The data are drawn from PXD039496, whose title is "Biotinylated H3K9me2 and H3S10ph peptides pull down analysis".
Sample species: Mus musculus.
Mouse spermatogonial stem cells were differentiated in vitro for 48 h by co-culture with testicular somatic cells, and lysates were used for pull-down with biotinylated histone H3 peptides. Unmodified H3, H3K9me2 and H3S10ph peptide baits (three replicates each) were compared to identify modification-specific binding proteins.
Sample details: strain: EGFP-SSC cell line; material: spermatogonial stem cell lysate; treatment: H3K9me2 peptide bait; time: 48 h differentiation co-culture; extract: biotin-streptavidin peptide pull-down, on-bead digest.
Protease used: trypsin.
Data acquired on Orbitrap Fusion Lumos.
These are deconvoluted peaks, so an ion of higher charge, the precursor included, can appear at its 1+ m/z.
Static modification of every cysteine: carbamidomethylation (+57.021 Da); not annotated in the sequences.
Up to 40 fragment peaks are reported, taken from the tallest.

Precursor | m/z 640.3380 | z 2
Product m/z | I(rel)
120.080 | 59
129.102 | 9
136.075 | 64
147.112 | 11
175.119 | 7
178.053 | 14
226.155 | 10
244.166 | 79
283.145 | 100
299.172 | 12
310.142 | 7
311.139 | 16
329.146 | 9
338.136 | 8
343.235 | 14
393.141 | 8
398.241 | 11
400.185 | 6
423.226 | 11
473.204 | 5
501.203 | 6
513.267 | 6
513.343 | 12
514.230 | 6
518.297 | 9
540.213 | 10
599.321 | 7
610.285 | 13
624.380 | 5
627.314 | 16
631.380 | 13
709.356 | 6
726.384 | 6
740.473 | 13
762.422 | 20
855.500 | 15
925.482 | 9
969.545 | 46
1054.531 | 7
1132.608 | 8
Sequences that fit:
  FYNDVQGLVPK (prob. 99%)
PTMs: none
Formula: C60H90N14O17
Calculated monoisotopic mass: 1278.6608 Da
Cleavages seen: 8 of 10
Residues whose order the peaks leave open: V5-Q6, G7-L8
Matched peaks: a2 (283.145); y2 (244.166); imm(Y) (136.075); imm(F) (120.080); y9 (969.545); b2 (311.139); y8 (855.500); y3 (343.235); y7 (740.473); internal QGL (299.172); y5 (513.343); y1 (147.112); internal VQGL (398.241); y2-H2O (226.155); b4 (540.213); internal NDV (329.146); y1-H2O (129.102); y10 (1132.608); internal YND (393.141); internal DVQG (400.185); y6-NH3 (624.380)